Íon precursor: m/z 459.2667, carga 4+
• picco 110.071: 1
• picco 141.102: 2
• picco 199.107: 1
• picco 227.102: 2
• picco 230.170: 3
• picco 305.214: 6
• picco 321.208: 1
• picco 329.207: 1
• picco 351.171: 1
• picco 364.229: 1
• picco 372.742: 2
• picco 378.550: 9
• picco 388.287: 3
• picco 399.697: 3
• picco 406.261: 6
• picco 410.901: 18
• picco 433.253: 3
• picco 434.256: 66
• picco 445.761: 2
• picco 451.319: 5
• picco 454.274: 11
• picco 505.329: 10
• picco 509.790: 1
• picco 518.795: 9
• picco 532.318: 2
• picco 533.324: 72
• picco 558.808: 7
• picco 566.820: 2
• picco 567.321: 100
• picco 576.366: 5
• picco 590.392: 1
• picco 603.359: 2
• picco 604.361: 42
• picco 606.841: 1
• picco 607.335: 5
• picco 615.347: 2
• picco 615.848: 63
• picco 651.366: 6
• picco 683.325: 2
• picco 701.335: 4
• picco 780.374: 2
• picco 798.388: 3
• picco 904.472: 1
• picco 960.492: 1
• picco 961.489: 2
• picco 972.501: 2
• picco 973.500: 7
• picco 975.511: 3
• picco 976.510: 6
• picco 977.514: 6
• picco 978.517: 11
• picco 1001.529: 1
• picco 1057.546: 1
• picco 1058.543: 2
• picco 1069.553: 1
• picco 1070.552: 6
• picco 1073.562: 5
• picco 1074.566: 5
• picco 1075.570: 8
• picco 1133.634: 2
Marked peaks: 110.071 [immonium H] | 199.107 [int(PE-CO)] | 227.102 [int(PE)] | 305.214 [intact tag] | 364.229 [y3-NH3(2+)] | 372.742 [y3(2+)] | 378.550 [y6(3+)] | 406.261 [a1] | 410.901 [y7(3+)] | 434.256 [b1] | 445.761 [y4-NH3(2+)] | 451.319 [y1] | 454.274 [y4(2+)] | 505.329 [a2] | 509.790 [y5-H2O(2+)] | 518.795 [y5(2+)] | 533.324 [b2] | 558.808 [y6-NH3(2+)] | 567.321 [y6(2+)] | 576.366 [a3] | 590.392 [y2-NH3] | 604.361 [b3] | 606.841 [y7-H2O(2+)] | 607.335 [y7-NH3(2+)] | 615.848 [y7(2+)] | 651.366 [y8(2+)] | 683.325 [int(PEYHR)] | 780.374 [int(PPEYHR)] | 1133.634 [y6]
Proposed peptides:
1) [+304.2071]-EVAPPEYHRK[+304.2071] - 99%
Molecular formula: C71[13C]14H134N18[15N]4O22; Cleavages seen: 8 of 9; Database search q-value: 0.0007; Protein match: Mortality factor 4-like protein 1 (MORF4L1, Q9UBU8); Protein positions: 351-360; Neutral mass: 1833.038 Da; Order not fixed by the main ion series: H8-R9

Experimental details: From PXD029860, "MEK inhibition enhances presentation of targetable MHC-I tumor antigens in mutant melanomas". Source species: Homo sapiens. MHC-I peptide immunoprecipitation from melanoma cell lines treated with MEK inhibitors (binimetinib or trametinib), multiplexed quantitative LC-MS/MS on Orbitrap Q Exactive HF-X or Orbitrap Exploris 480. The peptides come from proteins digested with trypsin. These are HCD spectra acquired on Orbitrap Exploris 480.